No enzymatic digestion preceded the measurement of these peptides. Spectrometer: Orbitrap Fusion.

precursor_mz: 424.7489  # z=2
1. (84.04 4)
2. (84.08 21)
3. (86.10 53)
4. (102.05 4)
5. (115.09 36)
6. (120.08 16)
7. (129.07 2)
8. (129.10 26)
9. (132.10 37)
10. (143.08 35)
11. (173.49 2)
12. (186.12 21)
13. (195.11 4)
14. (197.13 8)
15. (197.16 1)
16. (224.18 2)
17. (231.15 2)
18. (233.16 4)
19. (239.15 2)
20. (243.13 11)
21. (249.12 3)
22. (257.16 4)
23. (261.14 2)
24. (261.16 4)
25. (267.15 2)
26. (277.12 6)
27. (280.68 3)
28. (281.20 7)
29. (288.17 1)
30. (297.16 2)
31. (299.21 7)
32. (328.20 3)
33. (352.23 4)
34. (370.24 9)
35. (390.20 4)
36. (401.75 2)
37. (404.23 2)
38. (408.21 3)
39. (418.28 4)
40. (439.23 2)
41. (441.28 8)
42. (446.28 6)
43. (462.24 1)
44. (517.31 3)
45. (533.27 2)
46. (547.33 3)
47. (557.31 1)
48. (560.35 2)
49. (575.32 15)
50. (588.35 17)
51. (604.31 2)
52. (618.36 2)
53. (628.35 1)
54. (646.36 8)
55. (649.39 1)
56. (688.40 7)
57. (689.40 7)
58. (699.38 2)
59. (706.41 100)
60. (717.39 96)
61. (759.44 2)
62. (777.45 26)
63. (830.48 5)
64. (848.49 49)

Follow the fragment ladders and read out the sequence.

The precursor ion at m/z 424.7489 carries charge 2+, so its neutral mass is 847.483 Da.

The y-ion series, read from the C-terminus, with a start of 19.018 (water plus a proton):
y1 132.10: +113.08 = L/I
y2 261.14: +129.04 = E
y3 408.21: +147.07 = F
y5 649.39: +241.18 = a gap consistent with K + L/I
y6 706.41: +57.02 = G
y7 777.45: +71.04 = A
The whole peptide (MH+) lies 71.04 above the last y ion, matching A

b series, read from the N-terminus, starting from a proton (1.007):
b2 143.08: +142.07 = tentatively A + A
b4 328.20: +185.12 = a gap consistent with G + K
b5 441.28: +113.08 = L/I
b6 588.35: +147.07 = F
b7 717.39: +129.04 = E
End of the b ladder to MH+ - H2O: 113.09 = L/I

Across the two ladders, b 328.20 to the complement of y 649.39: 128.09 = K

The peptide assignment is AAGKIFEI, for which the calculated mass is 847.480 Da. These steps cannot tell L from I.

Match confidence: 0.99
Fragment assignments:
706.41: y6
717.39: b7
86.10: imm(L/I)
848.49: precursor
132.10: y1
115.09: a2
143.08: b2
777.45: y7
84.08: imm(K-NH3)
186.12: int. GK
588.35: b6
120.08: imm(F)
243.13: y2-H2O
370.24: int. AGKI
441.28: b5
689.40: a7
688.40: y6-H2O
299.21: int. GKI
277.12: int. FE
446.28: int. GKIF
84.04: imm(E-H2O)
102.05: imm(E)
390.20: y3-H2O
233.16: int. IF-CO
257.16: int. AGK
261.16: int. IF
249.12: int. FE-CO
328.20: b4
408.21: y3
261.14: y2
759.44: y7-H2O
560.35: a6
699.38: b7-H2O
129.07: int. AG
649.39: y5